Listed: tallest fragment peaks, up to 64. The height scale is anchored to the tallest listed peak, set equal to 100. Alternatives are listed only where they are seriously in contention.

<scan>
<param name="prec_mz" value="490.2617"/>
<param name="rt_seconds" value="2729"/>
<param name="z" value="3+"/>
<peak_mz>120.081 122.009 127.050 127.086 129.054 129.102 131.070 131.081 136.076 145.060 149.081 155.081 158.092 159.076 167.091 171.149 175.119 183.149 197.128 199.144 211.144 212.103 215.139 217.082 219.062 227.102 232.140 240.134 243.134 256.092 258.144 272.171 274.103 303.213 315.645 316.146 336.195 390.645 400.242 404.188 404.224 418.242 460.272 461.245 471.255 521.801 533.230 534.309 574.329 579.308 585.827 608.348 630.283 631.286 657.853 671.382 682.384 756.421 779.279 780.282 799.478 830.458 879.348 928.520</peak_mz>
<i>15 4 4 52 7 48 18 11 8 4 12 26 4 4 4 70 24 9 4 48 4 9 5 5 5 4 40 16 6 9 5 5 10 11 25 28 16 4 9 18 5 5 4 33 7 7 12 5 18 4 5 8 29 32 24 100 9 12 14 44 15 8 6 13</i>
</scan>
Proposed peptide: GPGSELEKPLGASAR
Reliability: secure
Mods: none | Elemental formula: C62H105N19O22 | Monoisotopic mass: 1467.7682 Da | Bonds covered: 11 of 14 | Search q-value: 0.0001 | Measured neutral mass: 1467.763 Da | Order not fixed by the main ion series: E5-L6, A12-A14
Ions assigned: 127.086 [a2]; 155.081 [b2]; 158.092 [y1-NH3]; 175.119 [y1]; 212.103 [b3]; 256.092 [int. GSE-H2O]; 274.103 [int. GSE]; 336.195 [y7++]; 400.242 [y8++]; 404.224 [y4]; 461.245 [y5]; 471.255 [y14+++]; 574.329 [y6]; 585.827 [y11++]; 657.853 [y13++]; 671.382 [y7]; 799.478 [y8]; 928.520 [y9]

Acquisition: The biological source of the sample is Marchantia polymorpha. Peptides were produced with trypsin as the protease. The instrument in this experiment was Orbitrap Exploris 480; ions were fragmented by HCD.